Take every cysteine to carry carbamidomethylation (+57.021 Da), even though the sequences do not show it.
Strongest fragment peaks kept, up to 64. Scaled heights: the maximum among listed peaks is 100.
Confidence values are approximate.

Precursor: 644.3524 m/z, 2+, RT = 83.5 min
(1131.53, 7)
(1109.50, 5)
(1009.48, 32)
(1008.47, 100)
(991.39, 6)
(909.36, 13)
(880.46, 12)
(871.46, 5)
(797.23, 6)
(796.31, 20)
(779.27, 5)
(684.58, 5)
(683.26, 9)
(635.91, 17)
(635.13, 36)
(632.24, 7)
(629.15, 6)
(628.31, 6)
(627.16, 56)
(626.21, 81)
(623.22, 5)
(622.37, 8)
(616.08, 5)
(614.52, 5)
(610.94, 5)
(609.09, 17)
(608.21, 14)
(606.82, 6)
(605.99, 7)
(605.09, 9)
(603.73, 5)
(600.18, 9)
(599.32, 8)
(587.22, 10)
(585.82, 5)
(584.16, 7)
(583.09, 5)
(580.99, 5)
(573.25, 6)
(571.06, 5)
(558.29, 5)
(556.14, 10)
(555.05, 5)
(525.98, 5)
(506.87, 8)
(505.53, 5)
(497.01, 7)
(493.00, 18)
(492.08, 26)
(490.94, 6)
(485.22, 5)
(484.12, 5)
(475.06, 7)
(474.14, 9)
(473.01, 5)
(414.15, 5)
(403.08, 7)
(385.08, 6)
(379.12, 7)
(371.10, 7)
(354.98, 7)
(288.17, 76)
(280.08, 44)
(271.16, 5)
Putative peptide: VLNNEIILVTC (prob. 99%)
PTMs: only the fixed ones
Formula: C56H98N14O18S
Precursor mass error: -0.1 ppm
Matched intensity: 39%
Backbone bonds with an ion: 5 of 10
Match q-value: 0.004
From protein: Elongation factor G (fusA, P0A6N0)
Location: 256-266
Observed mass: 1286.690 Da
Termini: one end was not made by the enzyme
Order not fixed by the main ion series: V1-I6
Peak annotations: 1008.47 [b9+] | 280.08 [y2+] | 635.13 [precursor-H2O++] | 1009.48 [b9+ isotope] | 492.08 [y4+] | 796.31 [b7+] | 909.36 [b8+] | 587.22 [y5-H2O+] | 605.09 [y5+] | 683.26 [b6+] | 474.14 [y4-H2O+] | 379.12 [y3+] | 797.23 [b7+ isotope] | 991.39 [b9-NH3+] | 1109.50 [b10+] | 779.27 [b7-NH3+]

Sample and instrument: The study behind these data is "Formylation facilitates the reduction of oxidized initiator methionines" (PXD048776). Origin (species): Escherichia coli. The sample: method: C18 nanoLC, Orbitrap Fusion Lumos, positive mode, DDA CID. Digestion was done with trypsin. Ion dissociation was performed by CID. Fragment tolerance: 0.5 m/z.